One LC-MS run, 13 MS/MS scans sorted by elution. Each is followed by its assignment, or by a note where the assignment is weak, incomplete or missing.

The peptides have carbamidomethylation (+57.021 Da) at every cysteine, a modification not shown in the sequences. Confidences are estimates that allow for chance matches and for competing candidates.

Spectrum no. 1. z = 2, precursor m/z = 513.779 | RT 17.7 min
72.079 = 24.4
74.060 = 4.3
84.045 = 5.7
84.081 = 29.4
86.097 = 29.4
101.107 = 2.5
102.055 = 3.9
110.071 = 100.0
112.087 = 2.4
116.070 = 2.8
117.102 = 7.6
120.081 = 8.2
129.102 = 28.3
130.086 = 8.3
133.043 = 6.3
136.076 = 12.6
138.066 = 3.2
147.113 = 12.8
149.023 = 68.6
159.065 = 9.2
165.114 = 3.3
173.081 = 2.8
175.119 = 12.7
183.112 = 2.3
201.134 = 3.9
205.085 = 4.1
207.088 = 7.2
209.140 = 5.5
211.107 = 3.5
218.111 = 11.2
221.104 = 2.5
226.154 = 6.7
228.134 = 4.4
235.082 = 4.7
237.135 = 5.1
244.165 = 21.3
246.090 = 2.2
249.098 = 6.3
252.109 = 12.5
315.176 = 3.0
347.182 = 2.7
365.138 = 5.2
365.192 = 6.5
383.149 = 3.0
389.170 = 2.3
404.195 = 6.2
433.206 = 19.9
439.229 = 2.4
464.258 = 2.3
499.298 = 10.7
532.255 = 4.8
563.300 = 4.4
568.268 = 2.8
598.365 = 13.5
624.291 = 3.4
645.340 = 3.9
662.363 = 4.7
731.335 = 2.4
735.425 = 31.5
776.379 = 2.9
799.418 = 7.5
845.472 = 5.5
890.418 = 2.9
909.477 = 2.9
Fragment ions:
mz,ion
72.079,imm V
84.045,imm Q-NH3
86.097,imm L/I
110.071,imm H
112.087,imm R-NH3
175.119,y1
211.107,b2-NH3
228.134,b2
347.182,b3-H2O
365.192,b3
464.258,b4
499.298,y4-CH4SO
563.300,y4
598.365,y5-CH4SO
645.340,y5-NH3
662.363,y5
735.425,y6-CH4SO
799.418,y6
Peptide: VQHVQLM[Oxidation]R - 99%
Modified residues: oxidation on M7
Theoretical neutral mass: 1025.5440 Da
Share of listed intensity explained: 42%
Backbone bonds with an ion: 4 of 7
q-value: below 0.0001
Likely also present: HNMLGACPK [z=2] - y1 147.113, y2 244.165, b2 252.109, b3 383.149, y3 404.195, y5 532.255, b6 624.291, y7 776.379, y8 890.418

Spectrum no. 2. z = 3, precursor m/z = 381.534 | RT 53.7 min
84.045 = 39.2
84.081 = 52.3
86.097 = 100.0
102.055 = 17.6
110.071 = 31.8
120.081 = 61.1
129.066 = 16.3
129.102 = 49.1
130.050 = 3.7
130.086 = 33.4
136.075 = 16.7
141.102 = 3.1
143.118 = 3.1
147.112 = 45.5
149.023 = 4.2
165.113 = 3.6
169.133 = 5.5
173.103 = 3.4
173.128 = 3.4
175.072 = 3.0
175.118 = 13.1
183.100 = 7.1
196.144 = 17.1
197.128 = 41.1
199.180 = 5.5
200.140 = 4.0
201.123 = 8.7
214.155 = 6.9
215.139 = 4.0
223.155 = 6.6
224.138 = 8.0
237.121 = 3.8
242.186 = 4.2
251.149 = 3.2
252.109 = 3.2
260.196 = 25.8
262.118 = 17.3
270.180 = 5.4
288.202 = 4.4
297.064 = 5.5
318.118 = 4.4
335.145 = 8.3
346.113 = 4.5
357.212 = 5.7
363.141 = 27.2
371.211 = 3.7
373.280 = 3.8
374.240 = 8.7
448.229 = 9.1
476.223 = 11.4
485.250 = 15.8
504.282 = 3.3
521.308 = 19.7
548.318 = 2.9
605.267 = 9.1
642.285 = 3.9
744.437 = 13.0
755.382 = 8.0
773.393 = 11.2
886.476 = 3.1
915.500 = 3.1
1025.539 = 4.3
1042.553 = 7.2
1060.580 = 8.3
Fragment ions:
mz,ion
84.045,imm E-H2O
84.081,imm K-NH3
86.097,imm L/I
102.055,a1
110.071,imm H
129.102,y1-H2O
130.086,y1-NH3
147.112,y1
242.186,y2-H2O
260.196,y2
363.141,b3-H2O
373.280,y3
476.223,b4-H2O
605.267,b5-H2O
744.437,y6-H2O
Peptide: ENHIEM[Oxidation]LLK - 90%
Modified residues: oxidation on M6
Theoretical neutral mass: 1141.5801 Da
Share of listed intensity explained: 52%
Backbone bonds with an ion: 3 of 8
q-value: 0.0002

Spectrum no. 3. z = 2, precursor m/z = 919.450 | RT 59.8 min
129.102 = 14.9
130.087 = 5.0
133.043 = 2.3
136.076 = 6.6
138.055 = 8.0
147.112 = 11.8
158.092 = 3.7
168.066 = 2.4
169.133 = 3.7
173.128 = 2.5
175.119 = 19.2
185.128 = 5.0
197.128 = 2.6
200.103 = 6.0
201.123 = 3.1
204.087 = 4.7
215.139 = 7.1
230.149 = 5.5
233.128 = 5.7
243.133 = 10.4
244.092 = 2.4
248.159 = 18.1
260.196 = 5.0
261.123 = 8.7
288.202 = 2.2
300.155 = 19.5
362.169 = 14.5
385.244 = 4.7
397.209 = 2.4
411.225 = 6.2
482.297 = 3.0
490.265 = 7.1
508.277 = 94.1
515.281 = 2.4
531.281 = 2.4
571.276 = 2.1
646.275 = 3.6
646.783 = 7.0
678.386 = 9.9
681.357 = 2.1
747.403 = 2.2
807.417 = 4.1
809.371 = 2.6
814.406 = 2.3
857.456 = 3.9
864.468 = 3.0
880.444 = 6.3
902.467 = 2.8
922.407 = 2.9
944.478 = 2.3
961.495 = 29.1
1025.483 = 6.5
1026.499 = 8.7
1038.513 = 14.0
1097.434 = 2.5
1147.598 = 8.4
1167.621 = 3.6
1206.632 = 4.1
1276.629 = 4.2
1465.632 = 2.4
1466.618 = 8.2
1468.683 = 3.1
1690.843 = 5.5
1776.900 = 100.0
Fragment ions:
mz,ion
136.076,imm Y
158.092,y1-NH3
175.119,y1
230.149,a2
288.202,y2
508.277,y8++
902.467,y7
Peptide: KEMEAAYLDEIEQLR - 55%

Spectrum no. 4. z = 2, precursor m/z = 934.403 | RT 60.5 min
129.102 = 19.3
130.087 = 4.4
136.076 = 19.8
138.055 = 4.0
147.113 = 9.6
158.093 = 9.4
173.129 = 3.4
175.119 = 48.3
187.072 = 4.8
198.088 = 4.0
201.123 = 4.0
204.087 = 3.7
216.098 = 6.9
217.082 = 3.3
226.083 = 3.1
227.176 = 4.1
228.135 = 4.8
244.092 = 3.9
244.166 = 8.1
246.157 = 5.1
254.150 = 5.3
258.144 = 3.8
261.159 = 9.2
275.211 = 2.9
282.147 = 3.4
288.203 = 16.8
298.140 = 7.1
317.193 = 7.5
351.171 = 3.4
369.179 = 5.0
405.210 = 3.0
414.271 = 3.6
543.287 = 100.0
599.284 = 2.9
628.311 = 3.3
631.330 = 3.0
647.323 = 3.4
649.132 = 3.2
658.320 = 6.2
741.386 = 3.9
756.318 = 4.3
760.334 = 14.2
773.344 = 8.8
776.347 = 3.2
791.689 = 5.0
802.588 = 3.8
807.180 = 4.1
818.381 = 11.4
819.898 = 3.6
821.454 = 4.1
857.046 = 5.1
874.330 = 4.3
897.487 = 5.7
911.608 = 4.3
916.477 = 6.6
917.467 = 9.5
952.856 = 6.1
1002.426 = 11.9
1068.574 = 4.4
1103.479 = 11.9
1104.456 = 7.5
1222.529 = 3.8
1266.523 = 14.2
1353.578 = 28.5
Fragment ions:
mz,ion
136.076,imm Y
158.093,y1-NH3
173.129,internal LS-CO
175.119,y1
187.072,b2
198.088,internal SQ-H2O
201.123,internal LS
216.098,internal SQ
246.157,y2
258.144,internal GLS
282.147,b3-H2O
298.140,internal PEA
317.193,y3
369.179,b4-H2O
543.287,y5
658.320,y6
756.318,y7-NH3
773.344,y7
1002.426,y9
1103.479,y10
1266.523,y11
1353.578,y12
Peptide: EGLSQSYTNDDDPEAAR - 99%
Modified residues: none
Theoretical neutral mass: 1866.7868 Da
Share of listed intensity explained: 57%
Backbone bonds with an ion: 11 of 16
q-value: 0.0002

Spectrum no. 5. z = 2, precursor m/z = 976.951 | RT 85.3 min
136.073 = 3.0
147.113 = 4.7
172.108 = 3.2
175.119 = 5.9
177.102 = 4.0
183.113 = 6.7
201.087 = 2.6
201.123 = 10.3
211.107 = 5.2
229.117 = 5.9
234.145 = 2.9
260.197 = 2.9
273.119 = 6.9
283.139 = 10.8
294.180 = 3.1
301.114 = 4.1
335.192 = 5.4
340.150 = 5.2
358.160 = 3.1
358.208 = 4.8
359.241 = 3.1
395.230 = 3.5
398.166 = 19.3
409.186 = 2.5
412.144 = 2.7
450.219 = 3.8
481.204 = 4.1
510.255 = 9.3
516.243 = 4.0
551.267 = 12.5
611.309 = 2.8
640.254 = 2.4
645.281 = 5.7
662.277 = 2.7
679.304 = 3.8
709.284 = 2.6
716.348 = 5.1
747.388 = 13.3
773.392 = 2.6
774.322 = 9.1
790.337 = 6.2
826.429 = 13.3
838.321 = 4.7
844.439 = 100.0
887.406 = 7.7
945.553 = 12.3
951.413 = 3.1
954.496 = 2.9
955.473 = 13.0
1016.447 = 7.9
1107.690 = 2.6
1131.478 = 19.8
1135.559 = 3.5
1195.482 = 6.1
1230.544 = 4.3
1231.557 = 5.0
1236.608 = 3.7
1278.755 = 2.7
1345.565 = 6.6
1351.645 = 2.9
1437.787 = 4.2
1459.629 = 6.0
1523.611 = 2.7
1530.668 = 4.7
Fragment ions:
mz,ion
147.113,y1
177.102,a2
183.113,internal VT-H2O
201.123,internal VT
234.145,y2
283.139,internal PGQ
294.180,internal PPV
301.114,internal GQD
335.192,y3
395.230,internal PPVT
398.166,internal DPGQ
450.219,y4
510.255,internal PPVTD
551.267,y5
662.277,internal PGQDTY
747.388,y7
826.429,y8-H2O
844.439,y8
954.496,y9-H2O
955.473,y9-NH3
1135.559,y10
1236.608,y11
1351.645,y12
Peptide: GFDPGQDTYQPPVTDTSK - 99%
Modified residues: none
Theoretical neutral mass: 1951.8800 Da
Share of listed intensity explained: 55%
Backbone bonds with an ion: 10 of 17
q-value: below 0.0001
Likely also present: EVEANDVDEIEEEEM[Oxidation]R [z=2] - y1 175.119, b2 229.117, b3 358.160, y5 709.284, y6 838.321, y7 951.413, y9 1195.482, y12 1523.611

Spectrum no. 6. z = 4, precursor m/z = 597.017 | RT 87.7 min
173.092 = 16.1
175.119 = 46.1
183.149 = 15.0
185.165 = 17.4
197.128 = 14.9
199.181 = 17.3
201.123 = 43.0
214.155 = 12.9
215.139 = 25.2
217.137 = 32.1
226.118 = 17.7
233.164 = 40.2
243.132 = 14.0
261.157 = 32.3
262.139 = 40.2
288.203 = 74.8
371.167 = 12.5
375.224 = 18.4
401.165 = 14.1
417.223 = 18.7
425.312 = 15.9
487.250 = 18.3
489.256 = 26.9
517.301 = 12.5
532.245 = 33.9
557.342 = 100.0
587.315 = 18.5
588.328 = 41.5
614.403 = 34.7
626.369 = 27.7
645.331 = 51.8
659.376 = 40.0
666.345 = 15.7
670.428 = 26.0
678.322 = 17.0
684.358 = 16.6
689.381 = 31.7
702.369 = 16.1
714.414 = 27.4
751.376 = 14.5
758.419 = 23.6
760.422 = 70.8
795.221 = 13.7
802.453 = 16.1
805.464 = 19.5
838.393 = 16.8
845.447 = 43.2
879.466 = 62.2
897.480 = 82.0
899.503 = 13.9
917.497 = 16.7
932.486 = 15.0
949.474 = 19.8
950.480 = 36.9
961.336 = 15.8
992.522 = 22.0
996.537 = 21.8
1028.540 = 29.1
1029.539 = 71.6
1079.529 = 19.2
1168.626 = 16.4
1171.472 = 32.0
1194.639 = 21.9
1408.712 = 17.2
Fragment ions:
mz,ion
262.139,y2
375.224,y3
517.301,y5
588.328,y6
659.376,y7
760.422,y8
879.466,y9-H2O
897.480,y9
996.537,y10
1168.626,y12
1408.712,y14-NH3
Peptide: NADMHEDM[Oxidation]QETAVHTAAAALDK - 50%; alternatively NADM[Oxidation]HEDMQETAVHTAAAALDK - 40%
The site of the modification is ambiguous.

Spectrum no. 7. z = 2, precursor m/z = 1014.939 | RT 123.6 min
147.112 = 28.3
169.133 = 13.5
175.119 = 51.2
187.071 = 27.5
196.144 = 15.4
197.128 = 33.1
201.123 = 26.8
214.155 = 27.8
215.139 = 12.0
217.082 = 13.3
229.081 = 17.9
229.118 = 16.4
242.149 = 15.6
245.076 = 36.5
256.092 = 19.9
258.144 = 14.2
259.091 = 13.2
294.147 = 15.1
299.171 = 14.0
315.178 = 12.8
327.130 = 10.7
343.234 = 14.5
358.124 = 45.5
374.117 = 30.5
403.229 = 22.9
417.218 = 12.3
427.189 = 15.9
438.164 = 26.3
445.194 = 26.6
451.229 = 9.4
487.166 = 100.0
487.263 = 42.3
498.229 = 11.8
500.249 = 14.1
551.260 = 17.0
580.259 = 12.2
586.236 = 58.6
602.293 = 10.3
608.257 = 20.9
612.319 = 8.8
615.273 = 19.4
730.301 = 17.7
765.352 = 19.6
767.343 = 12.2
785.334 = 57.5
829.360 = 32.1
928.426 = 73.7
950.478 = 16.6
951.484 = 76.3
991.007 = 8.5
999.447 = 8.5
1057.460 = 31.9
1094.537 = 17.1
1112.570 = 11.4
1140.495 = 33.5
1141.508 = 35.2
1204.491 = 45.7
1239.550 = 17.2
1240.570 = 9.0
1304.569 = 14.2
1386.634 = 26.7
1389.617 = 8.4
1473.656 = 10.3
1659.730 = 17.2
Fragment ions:
mz,ion
175.119,y1
214.155,a2
242.149,b2
299.171,b3
487.263,y4-CH4SO
551.260,y4
602.293,y5-CH4SO
765.352,y6-CH4SO
1057.460,y8-CH4SO
1204.491,y9-CH4SO
Peptide: QIGESFVM[Oxidation]EYYDTM[Oxidation]QR - 90%
Modified residues: oxidation on M8 and oxidation on M14
Theoretical neutral mass: 2027.8605 Da
Share of listed intensity explained: 18%
Backbone bonds with an ion: 4 of 15
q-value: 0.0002

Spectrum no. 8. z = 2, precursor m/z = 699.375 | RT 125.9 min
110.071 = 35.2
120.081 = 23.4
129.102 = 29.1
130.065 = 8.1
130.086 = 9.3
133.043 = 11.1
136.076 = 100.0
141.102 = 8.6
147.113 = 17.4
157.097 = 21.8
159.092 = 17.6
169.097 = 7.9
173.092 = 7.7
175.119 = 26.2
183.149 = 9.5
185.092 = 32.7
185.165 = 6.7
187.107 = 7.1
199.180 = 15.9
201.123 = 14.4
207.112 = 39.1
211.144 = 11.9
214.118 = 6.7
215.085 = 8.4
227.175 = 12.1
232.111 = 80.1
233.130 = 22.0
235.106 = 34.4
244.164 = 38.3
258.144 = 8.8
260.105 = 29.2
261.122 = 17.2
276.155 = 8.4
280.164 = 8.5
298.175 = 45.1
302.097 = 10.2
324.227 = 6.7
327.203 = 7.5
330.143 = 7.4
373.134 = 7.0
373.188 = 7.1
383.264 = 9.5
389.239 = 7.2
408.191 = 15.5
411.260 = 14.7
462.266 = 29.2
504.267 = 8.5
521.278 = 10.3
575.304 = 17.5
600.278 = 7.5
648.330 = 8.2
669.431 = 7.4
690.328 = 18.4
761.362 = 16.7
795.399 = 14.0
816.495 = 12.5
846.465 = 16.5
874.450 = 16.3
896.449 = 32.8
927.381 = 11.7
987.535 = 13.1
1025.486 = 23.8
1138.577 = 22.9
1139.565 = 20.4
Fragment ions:
mz,ion
120.081,imm F
129.102,y1-H2O
130.086,y1-NH3
136.076,imm Y
147.113,y1
207.112,a2
235.106,b2
244.164,y2
327.203,internal LVN
408.191,internal PYF
521.278,internal PYFL
669.431,y6
816.495,y7
Peptide: YASPYFLVNVPK - 90%
Modified residues: none
Theoretical neutral mass: 1396.7391 Da
Share of listed intensity explained: 29%
Backbone bonds with an ion: 5 of 11
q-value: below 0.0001
Likely also present: CVLETFADSLSR [z=2] - y1 175.119, b2 260.105, b3 373.188, y4 462.266, y6 648.330, y7 795.399, y8 896.449, y9 1025.486, y10 1138.577

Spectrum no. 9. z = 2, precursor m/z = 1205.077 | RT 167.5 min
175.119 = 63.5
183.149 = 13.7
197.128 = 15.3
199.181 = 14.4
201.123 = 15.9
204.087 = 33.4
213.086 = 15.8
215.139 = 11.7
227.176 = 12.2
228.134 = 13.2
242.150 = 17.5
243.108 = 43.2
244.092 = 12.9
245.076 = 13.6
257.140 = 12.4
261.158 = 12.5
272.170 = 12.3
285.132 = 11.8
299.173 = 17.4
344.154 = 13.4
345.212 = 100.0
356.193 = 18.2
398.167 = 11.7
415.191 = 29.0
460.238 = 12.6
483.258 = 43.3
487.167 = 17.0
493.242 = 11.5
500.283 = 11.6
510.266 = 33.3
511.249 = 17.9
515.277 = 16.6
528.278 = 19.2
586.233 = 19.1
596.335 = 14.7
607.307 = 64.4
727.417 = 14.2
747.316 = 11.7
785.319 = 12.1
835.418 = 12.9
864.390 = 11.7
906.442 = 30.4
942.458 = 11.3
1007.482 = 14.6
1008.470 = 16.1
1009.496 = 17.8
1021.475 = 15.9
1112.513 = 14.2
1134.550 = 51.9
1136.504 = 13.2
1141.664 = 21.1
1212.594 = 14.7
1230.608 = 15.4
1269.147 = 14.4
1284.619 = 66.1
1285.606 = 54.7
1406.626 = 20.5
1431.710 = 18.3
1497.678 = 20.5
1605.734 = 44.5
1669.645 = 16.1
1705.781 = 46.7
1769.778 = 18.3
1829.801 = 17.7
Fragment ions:
mz,ion
243.108,internal GGQ
299.173,internal GQL
344.154,internal TGGQ
345.212,y3
356.193,internal GGQL
398.167,b5-NH3
415.191,b5
460.238,y4
500.283,a6
510.266,b6-H2O
511.249,b6-NH3
528.278,b6
607.307,y5
835.418,y7
1007.482,y9
1136.504,y10
1605.734,y15-CH4SO
Peptide: ATGGQLIVSLADM[Oxidation]EGDEVFDPTK - 90%
Modified residues: oxidation on M13
Theoretical neutral mass: 2408.1417 Da
Share of listed intensity explained: 33%
Backbone bonds with an ion: 8 of 22
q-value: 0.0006

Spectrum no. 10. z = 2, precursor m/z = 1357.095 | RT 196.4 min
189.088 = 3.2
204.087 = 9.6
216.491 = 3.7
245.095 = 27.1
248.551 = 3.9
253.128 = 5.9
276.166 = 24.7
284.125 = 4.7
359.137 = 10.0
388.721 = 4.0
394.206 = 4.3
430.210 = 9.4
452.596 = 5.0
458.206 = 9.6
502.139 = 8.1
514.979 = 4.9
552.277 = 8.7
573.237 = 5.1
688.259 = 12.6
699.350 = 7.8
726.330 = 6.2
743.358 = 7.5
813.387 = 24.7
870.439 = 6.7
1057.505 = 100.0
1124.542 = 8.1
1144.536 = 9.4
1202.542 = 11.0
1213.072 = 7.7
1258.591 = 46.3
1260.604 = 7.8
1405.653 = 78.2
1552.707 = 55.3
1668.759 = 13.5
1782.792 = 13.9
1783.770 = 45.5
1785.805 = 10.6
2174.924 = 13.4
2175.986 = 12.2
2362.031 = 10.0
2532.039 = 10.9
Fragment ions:
mz,ion
189.088,b2
245.095,internal PM[Oxidation]
276.166,y2
284.125,internal GEP
359.137,internal PM[Oxidation]N
458.206,internal PM[Oxidation]NV
552.277,y4
573.237,internal PM[Oxidation]NVD
688.259,internal PM[Oxidation]NVDD
699.350,y5
813.387,y7
1057.505,y9
1144.536,y10
1258.591,y12
1405.653,y13
1552.707,y14
1782.792,y16
2175.986,y20-CH4SO
2362.031,y22-CH4SO
Peptide: STVGEPM[Oxidation]NVDDFFGGSPFGGFFETR - 90%
Modified residues: oxidation on M7
Theoretical neutral mass: 2712.1802 Da
Share of listed intensity explained: 69%
Backbone bonds with an ion: 11 of 24
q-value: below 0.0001

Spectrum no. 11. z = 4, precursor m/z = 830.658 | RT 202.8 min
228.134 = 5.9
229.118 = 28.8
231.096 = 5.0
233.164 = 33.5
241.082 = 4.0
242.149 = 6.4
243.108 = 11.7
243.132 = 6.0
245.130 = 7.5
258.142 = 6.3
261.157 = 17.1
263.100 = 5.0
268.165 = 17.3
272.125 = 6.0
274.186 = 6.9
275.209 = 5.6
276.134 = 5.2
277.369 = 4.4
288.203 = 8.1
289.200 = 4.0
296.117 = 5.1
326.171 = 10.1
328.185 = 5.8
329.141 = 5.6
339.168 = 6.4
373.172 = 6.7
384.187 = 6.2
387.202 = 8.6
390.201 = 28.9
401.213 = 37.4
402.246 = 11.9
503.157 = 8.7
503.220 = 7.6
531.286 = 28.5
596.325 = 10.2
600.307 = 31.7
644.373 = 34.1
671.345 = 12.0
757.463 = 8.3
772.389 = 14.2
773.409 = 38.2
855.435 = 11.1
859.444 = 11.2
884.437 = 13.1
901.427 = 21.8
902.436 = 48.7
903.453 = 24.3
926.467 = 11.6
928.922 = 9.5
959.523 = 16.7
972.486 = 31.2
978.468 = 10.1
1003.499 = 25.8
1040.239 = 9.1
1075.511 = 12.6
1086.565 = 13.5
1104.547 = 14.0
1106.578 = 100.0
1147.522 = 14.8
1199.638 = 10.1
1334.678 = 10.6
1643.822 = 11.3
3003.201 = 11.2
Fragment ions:
mz,ion
233.164,a2
261.157,b2
274.186,y2
373.172,internal KDE
387.202,y6++
390.201,b3
402.246,y3
531.286,y4
644.373,y5
773.409,y6
884.437,y7-H2O
902.436,y7
1003.499,y8
1104.547,y9
Peptide: FLEIYKDEAERFDTVLMDTTEELEQVR - 90%
Modified residues: none
Theoretical neutral mass: 3318.5966 Da
Share of listed intensity explained: 33%
Backbone bonds with an ion: 10 of 26
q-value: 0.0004

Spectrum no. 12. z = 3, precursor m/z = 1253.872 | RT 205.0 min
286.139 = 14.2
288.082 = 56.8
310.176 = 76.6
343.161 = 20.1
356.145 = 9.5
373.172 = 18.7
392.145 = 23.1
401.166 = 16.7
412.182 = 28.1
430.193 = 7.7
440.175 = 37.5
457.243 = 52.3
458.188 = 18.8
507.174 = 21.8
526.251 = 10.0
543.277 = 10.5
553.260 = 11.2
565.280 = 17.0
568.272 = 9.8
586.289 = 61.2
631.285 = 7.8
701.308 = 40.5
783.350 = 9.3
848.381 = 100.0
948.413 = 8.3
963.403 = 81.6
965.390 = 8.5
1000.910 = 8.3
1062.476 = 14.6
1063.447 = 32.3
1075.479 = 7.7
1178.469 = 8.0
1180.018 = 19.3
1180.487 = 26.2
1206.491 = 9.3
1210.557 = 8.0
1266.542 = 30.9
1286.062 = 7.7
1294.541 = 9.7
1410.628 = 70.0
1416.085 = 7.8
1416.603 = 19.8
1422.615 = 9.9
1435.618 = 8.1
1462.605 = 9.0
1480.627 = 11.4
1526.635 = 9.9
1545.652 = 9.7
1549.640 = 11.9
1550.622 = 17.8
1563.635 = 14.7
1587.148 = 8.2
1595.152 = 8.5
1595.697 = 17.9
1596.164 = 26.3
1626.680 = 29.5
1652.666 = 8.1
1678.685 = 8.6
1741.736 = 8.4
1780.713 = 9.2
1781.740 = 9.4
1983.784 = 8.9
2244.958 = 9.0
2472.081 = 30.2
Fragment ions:
mz,ion
286.139,internal LGD
288.082,internal GDD
310.176,y2
343.161,b4
392.145,internal FDE
401.166,internal LGDD
430.193,a5
440.175,b5-H2O
457.243,y3
458.188,b5
507.174,internal DFDE
553.260,b6-H2O
568.272,y4-H2O
586.289,y4
701.308,y5
783.350,b8-H2O
848.381,y6
963.403,y7
1062.476,y8
1294.541,y22++
1410.628,y12
1595.152,y27++
1626.680,y14
1741.736,y15
Peptide: GLGDDLTEEEIDDMIRDTDTDGSGFVDFDEFYK - 90%
Modified residues: none
Theoretical neutral mass: 3758.5941 Da
Share of listed intensity explained: 60%
Backbone bonds with an ion: 14 of 32
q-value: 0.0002

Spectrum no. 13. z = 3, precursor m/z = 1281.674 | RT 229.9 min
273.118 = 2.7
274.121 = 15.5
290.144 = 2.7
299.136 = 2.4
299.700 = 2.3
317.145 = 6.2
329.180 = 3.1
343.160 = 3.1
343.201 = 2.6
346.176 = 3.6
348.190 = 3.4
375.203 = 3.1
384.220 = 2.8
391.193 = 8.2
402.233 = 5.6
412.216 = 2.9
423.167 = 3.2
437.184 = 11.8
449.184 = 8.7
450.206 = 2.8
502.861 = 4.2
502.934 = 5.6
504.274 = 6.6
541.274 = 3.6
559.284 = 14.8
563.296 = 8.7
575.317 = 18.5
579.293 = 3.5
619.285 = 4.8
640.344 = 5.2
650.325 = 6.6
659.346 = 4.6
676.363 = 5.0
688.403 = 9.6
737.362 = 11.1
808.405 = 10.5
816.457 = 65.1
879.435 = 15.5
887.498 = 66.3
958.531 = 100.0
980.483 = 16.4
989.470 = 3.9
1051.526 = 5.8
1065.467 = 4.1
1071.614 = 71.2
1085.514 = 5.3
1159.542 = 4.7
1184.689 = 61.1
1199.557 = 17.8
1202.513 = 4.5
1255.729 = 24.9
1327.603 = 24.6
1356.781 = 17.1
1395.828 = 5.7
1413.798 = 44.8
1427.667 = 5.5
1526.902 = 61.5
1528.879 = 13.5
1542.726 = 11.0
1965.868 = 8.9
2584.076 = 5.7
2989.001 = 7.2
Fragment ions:
mz,ion
273.118,y2-NH3
290.144,y2
299.136,b4-H2O
317.145,b4
329.180,internal TGGI
343.160,internal DQV
348.190,internal FVT
375.203,internal GGIF
391.193,y3
412.216,b5-H2O
450.206,internal PGASH
504.274,y4
559.284,b6-H2O
563.296,internal PGASHL
575.317,y5
676.363,b7
688.403,y6
816.457,y8
887.498,y9
958.531,y10
1071.614,y11
1184.689,y12
1255.729,y13
1356.781,y14
1413.798,y15
1526.902,y16
Peptide: TTGGIFVTNPGASHLTCFLDQVLGTALLAAGALAITDR - 90%
Modified residues: only the fixed ones
Theoretical neutral mass: 3842.0037 Da
Share of listed intensity explained: 69%
Backbone bonds with an ion: 16 of 37
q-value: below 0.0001

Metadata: This sample is of Schistosoma mansoni origin. Sample details: material: male posterior third (back end); time: adult, 45 days after mouse infection; sex: male. The protease here was trypsin.